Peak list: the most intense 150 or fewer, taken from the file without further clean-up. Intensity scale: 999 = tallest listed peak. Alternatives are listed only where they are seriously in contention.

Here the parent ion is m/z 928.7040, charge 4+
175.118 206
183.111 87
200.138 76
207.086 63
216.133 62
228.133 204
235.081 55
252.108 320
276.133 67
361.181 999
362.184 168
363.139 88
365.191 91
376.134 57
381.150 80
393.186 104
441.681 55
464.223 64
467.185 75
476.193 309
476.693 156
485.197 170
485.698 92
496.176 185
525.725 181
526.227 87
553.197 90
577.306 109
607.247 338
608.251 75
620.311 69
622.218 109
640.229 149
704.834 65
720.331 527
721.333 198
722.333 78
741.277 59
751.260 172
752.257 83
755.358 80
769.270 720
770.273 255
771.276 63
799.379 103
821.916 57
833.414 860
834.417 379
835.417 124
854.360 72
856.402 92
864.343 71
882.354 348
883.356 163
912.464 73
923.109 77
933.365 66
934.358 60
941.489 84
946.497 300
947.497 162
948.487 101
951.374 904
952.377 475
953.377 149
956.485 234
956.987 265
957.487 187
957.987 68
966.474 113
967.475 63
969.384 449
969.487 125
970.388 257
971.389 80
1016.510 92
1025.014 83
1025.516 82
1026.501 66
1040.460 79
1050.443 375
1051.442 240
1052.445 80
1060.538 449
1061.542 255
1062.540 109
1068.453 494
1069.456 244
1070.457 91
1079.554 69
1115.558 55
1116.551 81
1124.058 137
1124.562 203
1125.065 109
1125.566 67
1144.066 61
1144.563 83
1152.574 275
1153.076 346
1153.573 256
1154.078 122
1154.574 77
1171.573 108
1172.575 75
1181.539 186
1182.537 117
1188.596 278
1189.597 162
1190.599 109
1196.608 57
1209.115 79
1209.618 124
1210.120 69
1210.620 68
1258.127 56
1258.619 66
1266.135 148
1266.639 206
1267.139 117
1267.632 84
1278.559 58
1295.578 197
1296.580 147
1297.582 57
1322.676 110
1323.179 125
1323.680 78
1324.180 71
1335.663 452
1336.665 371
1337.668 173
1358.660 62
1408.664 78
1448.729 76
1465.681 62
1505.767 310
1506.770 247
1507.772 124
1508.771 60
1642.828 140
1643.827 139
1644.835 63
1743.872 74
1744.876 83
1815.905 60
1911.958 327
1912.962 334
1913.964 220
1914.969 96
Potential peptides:
1. HNEDGSELSVLNLGPTHPATHGIFQNILLMDGER (confidence 0.99)
Modified residues: none | Theoretical neutral mass: 3710.8111 Da | Bonds covered: 28 of 33 | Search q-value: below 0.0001 | Protein match: NADH-quinone oxidoreductase subunit D (nuoD, A5FKI7) | Residues whose order the peaks leave open: H1-N2, P15-T16, P18-A19, M30-D31, G32-E33
Peak assignments:
175.118  y1
361.181  y3
607.247  y5
720.331  y6
833.414  y7
946.497  y8
1060.538  y9
1188.596  y10
1335.663  y11
1505.767  y13
1642.828  y14
821.916  y14++
1743.872  y15
1911.958  y17
956.485  y17++
1025.014  y18++
1124.058  y20++
1152.574  y21++
1209.115  y22++
1266.135  y23++
1322.676  y24++
252.108  b2
381.150  b3
496.176  b4
553.197  b5
640.229  b6
769.270  b7
882.354  b8
441.681  b8++
969.384  b9
485.197  b9++
1068.453  b10
1181.539  b11
1295.578  b12
1408.664  b13
704.834  b13++
1465.681  b14
755.358  b22+++
1171.573  y10-NH3
1016.510  y18-NH3++
1115.558  y20-NH3++
235.081  b2-NH3
363.139  b3-H2O
622.218  b6-H2O
751.260  b7-H2O
376.134  b7-H2O++
864.343  b8-H2O
951.374  b9-H2O
476.193  b9-H2O++
1050.443  b10-H2O
525.725  b10-H2O++
1278.559  b12-NH3
741.277  a7
854.360  a8
1040.460  a10
200.138  int(LN-CO)
228.133  int(LN)
276.133  int(FQ)
393.186  int(GPTH)
464.223  int(PATHG)
577.306  int(PATHGI)
362.184  y3 isotope
476.693  b9-H2O++ isotope
485.698  b9++ isotope
526.227  b10-H2O++ isotope
608.251  y5 isotope
721.333  y6 isotope
722.333  y6 2nd isotope
752.257  b7-H2O isotope
770.273  b7 isotope
771.276  b7 2nd isotope
834.417  y7 isotope
835.417  y7 2nd isotope
883.356  b8 isotope
947.497  y8 isotope
952.377  b9-H2O isotope
953.377  b9-H2O 2nd isotope
956.987  y17++ isotope
957.487  y17++ 2nd isotope
957.987  y17++ 3rd isotope
970.388  b9 isotope
971.389  b9 2nd isotope
1025.516  y18++ isotope
1051.442  b10-H2O isotope
1052.445  b10-H2O 2nd isotope
1061.542  y9 isotope
1062.540  y9 2nd isotope
1069.456  b10 isotope
1070.457  b10 2nd isotope
1124.562  y20++ isotope
1125.065  y20++ 2nd isotope
1125.566  y20++ 3rd isotope
1153.076  y21++ isotope
1153.573  y21++ 2nd isotope
1154.078  y21++ 3rd isotope
1172.575  y10-NH3 isotope
1182.537  b11 isotope
1189.597  y10 isotope
1190.599  y10 2nd isotope
1209.618  y22++ isotope
1210.120  y22++ 2nd isotope
1210.620  y22++ 3rd isotope
1266.639  y23++ isotope
1267.139  y23++ 2nd isotope
1267.632  y23++ 3rd isotope
1296.580  b12 isotope
1297.582  b12 2nd isotope
1323.179  y24++ isotope
1323.680  y24++ 2nd isotope
1324.180  y24++ 3rd isotope
1336.665  y11 isotope
1337.668  y11 2nd isotope
1506.770  y13 isotope
1507.772  y13 2nd isotope
1508.771  y13 3rd isotope
1643.827  y14 isotope
1644.835  y14 2nd isotope
1744.876  y15 isotope
1912.962  y17 isotope
1913.964  y17 2nd isotope
1914.969  y17 3rd isotope

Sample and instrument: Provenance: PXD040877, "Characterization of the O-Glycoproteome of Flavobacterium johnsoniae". Sample: Flavobacterium johnsoniae UW101. Conditions of this sample: strain: UW101; material: soluble fraction; extract: SDS-PAGE gel bands, trypsin digest. Enzyme used for proteolysis: trypsin. Tandem mass spectra were obtained on Orbitrap Fusion Lumos.